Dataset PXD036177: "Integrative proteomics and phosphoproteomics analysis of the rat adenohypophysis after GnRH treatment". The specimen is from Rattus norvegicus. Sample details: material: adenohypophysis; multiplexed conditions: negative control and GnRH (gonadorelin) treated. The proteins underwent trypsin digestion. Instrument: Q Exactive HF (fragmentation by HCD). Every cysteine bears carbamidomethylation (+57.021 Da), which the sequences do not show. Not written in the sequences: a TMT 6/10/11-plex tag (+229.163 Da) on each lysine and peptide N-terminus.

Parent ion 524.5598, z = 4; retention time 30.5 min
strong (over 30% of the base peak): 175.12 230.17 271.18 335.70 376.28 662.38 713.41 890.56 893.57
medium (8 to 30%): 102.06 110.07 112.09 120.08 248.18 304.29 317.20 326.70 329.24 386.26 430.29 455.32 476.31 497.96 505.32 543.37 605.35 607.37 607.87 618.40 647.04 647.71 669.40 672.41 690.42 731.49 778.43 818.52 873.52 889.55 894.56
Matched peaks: 175.12 (y1 +R) | 271.18 (y4²⁺ +PLR) | 335.70 (y5²⁺ +E) | 329.24 (b1 +V) | 476.31 (b2 +F) | 605.35 (b3 +E) | 662.38 (b4 +G) | 607.37 (b7²⁺ +PPK) | 713.41 (b9²⁺ +PD) | 326.70 (y5-H2O²⁺) | 102.06 (imm. E) | 112.09 (imm. R-NH3) | 120.08 (imm. F) | 230.17 (intact tag) | 607.87 (b7²⁺+i)
Best match: VFEGPPKPDEPLRR
Match confidence: 0.99
Runners-up: none in contention
Modifications: only the fixed ones
Calculated mass: 2094.1992 Da
Precursor error: +5.2 ppm
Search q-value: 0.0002
Neutral mass: 2094.210 Da
Residues the ladder does not order: P5-K7, P8-D9, P11-R13